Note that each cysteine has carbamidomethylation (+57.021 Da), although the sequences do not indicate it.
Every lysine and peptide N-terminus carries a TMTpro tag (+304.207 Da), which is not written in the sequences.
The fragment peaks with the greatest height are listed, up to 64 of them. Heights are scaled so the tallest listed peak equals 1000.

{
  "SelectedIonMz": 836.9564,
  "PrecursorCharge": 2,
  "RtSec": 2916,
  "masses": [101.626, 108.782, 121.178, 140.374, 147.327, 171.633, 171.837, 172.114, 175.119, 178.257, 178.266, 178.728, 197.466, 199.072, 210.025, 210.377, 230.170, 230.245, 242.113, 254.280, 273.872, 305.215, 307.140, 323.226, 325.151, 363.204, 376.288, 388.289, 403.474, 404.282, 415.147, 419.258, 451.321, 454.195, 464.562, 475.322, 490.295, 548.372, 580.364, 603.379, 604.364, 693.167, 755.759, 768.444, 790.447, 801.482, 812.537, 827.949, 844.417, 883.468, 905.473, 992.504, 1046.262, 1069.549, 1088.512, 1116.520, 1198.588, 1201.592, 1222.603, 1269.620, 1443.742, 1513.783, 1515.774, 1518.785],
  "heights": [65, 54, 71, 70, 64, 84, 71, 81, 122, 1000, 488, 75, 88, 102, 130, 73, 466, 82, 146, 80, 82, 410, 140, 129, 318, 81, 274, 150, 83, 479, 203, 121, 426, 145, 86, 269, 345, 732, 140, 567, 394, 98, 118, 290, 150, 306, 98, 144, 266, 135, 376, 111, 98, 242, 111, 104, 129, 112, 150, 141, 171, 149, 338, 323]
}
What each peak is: 451.321 [y1+], 580.364 [y2+], 768.444 [y4+], 883.468 [y5+], 1069.549 [y6+], 1198.588 [y7+], 1269.620 [y8+], 404.282 [b1+], 475.322 [b2+], 604.364 [b3+], 790.447 [b4+], 905.473 [b5+], 992.504 [b6+], 1222.603 [b8+], 376.288 [a1+], 827.949 [parent-H2O++], 305.215 [cleaved tag]
Likeliest peptide: VAEWDSTEK [99%]
Bond coverage: 8 of 8 | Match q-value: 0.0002 | Protein match: Rho guanine nucleotide exchange factor 10-like protein (Arhgef10l, A2AWP8) | Protein positions: 382-390 | Taxon: Mus musculus

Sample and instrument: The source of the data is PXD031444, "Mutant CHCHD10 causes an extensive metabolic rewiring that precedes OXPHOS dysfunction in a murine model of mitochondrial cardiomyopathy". The sample was obtained from Mus musculus. Experimental condition: material: heart. Protease for the digest: trypsin. Spectra were acquired by HCD fragmentation; the instrument was Orbitrap Fusion Lumos.